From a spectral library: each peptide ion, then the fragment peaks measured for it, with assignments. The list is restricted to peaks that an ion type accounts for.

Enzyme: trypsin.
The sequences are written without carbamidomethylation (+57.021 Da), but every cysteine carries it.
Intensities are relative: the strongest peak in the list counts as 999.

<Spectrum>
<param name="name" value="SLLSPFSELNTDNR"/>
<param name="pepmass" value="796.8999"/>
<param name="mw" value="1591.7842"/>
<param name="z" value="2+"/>
<data>
  <p mz="1279.587" y="324" label="y11"/>
  <p mz="1192.562" y="940" label="y10"/>
  <p mz="1175.530" y="50" label="y10-NH3"/>
  <p mz="1095.503" y="202" label="y9"/>
  <p mz="948.439" y="343" label="y8"/>
  <p mz="861.410" y="122" label="y7"/>
  <p mz="732.365" y="200" label="y6"/>
  <p mz="619.278" y="175" label="y5"/>
  <p mz="505.234" y="56" label="y4"/>
  <p mz="461.202" y="38" label="int(PFSE)"/>
  <p mz="401.237" y="157" label="b4"/>
  <p mz="332.160" y="59" label="int(SPF)"/>
  <p mz="314.209" y="267" label="b3"/>
  <p mz="296.198" y="34" label="b3-H2O"/>
  <p mz="289.162" y="420" label="y2"/>
  <p mz="245.128" y="131" label="int(PF)"/>
  <p mz="217.134" y="213" label="int(PF-CO)"/>
  <p mz="216.098" y="414" label="int(NT)"/>
  <p mz="201.124" y="999" label="b2"/>
  <p mz="185.092" y="51" label="int(SP)"/>
  <p mz="175.120" y="39" label="y1"/>
  <p mz="173.129" y="653" label="a2"/>
  <p mz="157.097" y="47" label="int(SP-CO)"/>
  <p mz="120.081" y="179" label="immonium F"/>
</data>
</Spectrum>
Posterior probability: 0.99